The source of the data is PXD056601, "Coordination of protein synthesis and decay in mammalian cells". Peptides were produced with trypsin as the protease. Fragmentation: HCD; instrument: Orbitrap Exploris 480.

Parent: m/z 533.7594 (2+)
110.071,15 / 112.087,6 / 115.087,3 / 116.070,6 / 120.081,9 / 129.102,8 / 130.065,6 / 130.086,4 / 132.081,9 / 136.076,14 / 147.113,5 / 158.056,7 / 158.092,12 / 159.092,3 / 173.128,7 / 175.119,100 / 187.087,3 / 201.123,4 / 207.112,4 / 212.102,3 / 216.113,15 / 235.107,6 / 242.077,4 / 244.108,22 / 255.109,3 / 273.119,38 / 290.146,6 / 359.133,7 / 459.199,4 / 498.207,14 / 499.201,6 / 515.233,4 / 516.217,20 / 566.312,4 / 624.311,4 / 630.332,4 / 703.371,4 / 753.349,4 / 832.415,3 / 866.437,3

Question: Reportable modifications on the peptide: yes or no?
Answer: The answer is no.

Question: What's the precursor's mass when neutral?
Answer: 1065.504 Da [(m/z − 1.00728) × 2].

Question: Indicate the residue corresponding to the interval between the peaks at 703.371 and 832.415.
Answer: The gap comes to 129.044. The residue that fits is glutamate (E), residue mass 129.043.

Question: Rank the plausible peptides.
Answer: AYEHMFLR
P(correct): 0.95

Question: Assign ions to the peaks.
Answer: 175.119: y_1+ | 566.312: y_4+ | 703.371: y_5+ | 832.415: y_6+ | 235.107: b_2+ | 158.092: y_1-NH3+ | 207.112: a_2+ | 110.071: imm H | 112.087: imm R-NH3 | 120.081: imm F | 136.076: imm Y

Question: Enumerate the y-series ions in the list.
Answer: y1, y4, y5 and y6.

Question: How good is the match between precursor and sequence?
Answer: The calculated m/z equals 533.7606; accordingly, the error equals -2.2 ppm.

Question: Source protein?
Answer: Schlafen family member 9 (Slfn9, B1ARD6), residues 822 to 829; number of other genes with the same peptide: 5.